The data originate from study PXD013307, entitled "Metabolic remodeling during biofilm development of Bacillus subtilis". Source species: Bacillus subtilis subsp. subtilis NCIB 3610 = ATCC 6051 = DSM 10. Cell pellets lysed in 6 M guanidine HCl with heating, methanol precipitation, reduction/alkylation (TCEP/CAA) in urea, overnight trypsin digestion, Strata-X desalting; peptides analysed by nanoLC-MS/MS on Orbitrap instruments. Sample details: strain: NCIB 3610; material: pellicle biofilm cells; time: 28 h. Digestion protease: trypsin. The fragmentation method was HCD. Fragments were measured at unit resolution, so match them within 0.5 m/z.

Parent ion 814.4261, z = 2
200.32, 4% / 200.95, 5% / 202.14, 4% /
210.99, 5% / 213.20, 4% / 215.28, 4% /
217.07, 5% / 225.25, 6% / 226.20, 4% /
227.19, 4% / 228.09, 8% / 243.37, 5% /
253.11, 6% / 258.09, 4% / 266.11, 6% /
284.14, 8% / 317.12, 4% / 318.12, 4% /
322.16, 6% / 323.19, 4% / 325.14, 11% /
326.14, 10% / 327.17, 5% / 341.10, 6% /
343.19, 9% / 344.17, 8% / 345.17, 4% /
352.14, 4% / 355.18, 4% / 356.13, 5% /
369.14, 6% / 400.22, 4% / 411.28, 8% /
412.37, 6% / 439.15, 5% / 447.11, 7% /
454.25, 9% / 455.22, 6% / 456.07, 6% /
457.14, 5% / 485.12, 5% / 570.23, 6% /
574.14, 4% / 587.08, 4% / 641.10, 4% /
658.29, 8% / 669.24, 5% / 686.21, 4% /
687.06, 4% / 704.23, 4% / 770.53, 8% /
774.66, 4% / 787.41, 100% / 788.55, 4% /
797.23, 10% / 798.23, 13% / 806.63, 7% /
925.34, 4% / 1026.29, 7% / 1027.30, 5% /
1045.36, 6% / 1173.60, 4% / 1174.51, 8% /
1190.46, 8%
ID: QVDIFTQNIDGLHK
How sure: highly likely
Lower-ranked matches: none
Error: +0.7 ppm
Protein match: NAD-dependent protein deacetylase (cobB, O07595)
Taxon: Bacillus subtilis
Neutral mass: 1626.838 Da
Fragment ions:
mz,ion
210.99,b2-NH3
228.09,b2
266.11,y2-H2O
284.14,y2
325.14,b3-H2O
343.19,b3
439.15,b4-NH3
454.25,y4
1174.51,b10